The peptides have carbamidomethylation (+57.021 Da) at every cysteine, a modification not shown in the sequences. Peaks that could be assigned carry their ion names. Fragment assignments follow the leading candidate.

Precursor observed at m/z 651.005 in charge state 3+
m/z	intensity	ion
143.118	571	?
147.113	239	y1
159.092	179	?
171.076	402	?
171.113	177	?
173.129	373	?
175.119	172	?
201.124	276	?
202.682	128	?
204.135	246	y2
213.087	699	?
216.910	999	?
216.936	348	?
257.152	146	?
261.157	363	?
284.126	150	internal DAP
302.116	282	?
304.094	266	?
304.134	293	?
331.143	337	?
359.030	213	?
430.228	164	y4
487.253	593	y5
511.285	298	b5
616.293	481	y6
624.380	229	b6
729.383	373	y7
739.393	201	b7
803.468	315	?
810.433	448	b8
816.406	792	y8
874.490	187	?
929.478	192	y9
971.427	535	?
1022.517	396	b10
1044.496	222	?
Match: GPKLDIDAPDISIEGPEGK
Estimated confidence: 99%
Mods: none; Explained intensity: 39%; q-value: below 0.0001; Source protein: AHNAK nucleoprotein (AHNAK, A0A3Q1NE82); Residues: 4165-4183; Protein's organism: Bos taurus; Observed mass: 1949.993 Da; Order not shown by the fragments: G1-D5, P9-D10, P16-E17

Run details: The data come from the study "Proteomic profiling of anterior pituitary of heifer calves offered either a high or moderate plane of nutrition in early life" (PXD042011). Sample: Bos taurus. The sample: material: anterior pituitary; time: 21 weeks of age. Peptides were generated by digestion with trypsin. Spectra from Q Exactive HF, fragmentation method HCD.